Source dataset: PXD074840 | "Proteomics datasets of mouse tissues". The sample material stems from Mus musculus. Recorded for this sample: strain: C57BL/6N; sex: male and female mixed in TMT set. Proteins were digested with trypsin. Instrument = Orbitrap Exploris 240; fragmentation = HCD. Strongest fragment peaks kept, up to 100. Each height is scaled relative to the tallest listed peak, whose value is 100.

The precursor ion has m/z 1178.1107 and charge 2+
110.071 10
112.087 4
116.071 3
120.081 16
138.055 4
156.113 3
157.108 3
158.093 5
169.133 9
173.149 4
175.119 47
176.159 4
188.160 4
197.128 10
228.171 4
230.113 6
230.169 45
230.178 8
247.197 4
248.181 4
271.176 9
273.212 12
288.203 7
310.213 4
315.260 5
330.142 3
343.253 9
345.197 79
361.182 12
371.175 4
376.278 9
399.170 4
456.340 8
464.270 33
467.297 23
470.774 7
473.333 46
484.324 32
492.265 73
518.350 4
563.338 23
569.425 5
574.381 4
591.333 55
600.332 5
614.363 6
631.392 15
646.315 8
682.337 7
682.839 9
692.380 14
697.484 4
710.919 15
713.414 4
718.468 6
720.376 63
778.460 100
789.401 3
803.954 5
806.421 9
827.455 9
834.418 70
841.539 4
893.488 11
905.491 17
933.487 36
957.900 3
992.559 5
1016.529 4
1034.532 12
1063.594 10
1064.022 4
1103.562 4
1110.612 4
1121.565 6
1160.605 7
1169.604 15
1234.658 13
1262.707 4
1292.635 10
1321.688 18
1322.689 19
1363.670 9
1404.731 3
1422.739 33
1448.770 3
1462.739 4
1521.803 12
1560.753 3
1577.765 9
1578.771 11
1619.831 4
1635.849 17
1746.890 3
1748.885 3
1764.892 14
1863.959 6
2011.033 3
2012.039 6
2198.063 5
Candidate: (tmt)-DFVENVTSGNAVDFFPVLR (very strong, 99%)
Modified residues: a TMT 6/10/11-plex tag on the N-terminus; Formula: C105[13C]4H164N25[15N]O32; Bond coverage: 16 of 18; From protein: Cytochrome P450 1A2 (Cyp1a2, P00186); Organism: Mus musculus; Measured neutral mass: 2354.207 Da; Stretches of unproven order: G9-N10, P16-V17
Fragment annotation: 112.087 = imm(R-17); 120.081 = imm(F); 157.108 = y1-18; 158.093 = y1-17; 169.133 = int. PV-28; 175.119 = y1; 197.128 = int. PV; 230.169 = whole tag; 271.176 = y2-17; 288.203 = y2; 310.213 = int. PVL; 330.142 = int. SGNA; 345.197 = b1; 464.270 = a2; 467.297 = y4-17; 484.324 = y4; 492.265 = b2; 563.338 = a3; 591.333 = b3; 614.363 = y5-17; 631.392 = y5; 692.380 = a4; 720.376 = b4; 778.460 = y6; 806.421 = a5; 834.418 = b5; 893.488 = y7; 905.491 = a6; 933.487 = b6; 992.559 = y8; 1016.529 = b7-18; 1034.532 = b7; 1063.594 = y9; 1103.562 = b8-18; 1121.565 = b8; 1160.605 = y10-17; 1169.604 = precursor-17(2+); 1234.658 = y11; 1292.635 = b10; 1321.688 = y12; 1322.689 = y12 M+1; 1363.670 = b11; 1404.731 = y13-18; 1422.739 = y13; 1462.739 = b12; 1521.803 = y14; 1577.765 = b13; 1578.771 = b13 M+1; 1635.849 = y15; 1746.890 = y16-18; 1764.892 = y16; 1863.959 = y17; 2011.033 = y18; 2012.039 = y18 M+1